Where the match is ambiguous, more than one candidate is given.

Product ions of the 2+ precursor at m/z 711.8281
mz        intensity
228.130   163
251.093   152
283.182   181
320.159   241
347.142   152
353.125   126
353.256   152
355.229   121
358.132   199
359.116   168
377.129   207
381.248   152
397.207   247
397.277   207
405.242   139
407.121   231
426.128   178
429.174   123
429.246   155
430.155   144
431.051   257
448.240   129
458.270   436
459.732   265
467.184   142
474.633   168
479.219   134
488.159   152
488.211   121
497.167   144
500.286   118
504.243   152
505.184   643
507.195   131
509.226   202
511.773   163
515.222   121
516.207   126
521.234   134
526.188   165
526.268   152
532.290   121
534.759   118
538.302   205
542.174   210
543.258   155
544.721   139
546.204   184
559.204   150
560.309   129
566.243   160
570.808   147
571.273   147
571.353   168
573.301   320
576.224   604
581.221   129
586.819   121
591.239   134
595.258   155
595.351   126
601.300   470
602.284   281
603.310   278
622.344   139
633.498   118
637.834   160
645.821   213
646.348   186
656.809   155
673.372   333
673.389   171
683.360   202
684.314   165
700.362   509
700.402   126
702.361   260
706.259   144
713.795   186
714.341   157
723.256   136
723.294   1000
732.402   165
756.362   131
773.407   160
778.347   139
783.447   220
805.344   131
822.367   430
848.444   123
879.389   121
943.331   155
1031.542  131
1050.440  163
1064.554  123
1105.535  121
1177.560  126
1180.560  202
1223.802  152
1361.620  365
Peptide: DGFPALVFAQNDE, 99%
PTMs: none
Precursor error: -3.3 ppm
Matched intensity: 29%
Protein: Glucosamine-6-phosphate deaminase (CCNA_00453, A0A0H3C5F8)
Protein positions: 273-285
Organism: Caulobacter vibrioides
Neutral mass: 1421.642 Da
Residues whose order the peaks leave open: D1-A5, N11-E13
Assignments: 377.129: y3+, 505.184: y4+, 576.224: y5+, 723.294: y6+, 822.367: y7+, 488.211: b5+, 601.300: b6+, 700.362: b7+, 359.116: y3-H2O+, 488.159: y4-NH3+, 559.204: y5-NH3+, 706.259: y6-NH3+, 805.344: y7-NH3+, 573.301: a6+, 358.132: internal QND, 381.248: internal PALV, 429.174: internal AQND, 429.246: internal FPAL

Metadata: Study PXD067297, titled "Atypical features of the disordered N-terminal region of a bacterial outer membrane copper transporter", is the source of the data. The sample analysed here came from Caulobacter vibrioides NA1000. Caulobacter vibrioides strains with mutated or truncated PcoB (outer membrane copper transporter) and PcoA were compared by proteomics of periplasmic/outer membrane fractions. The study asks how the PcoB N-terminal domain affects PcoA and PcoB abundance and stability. Sample conditions: strain: NA1000; medium: PYE. Enzymatic digestion was performed using trypsin. Mass spectrometer: timsTOF Pro.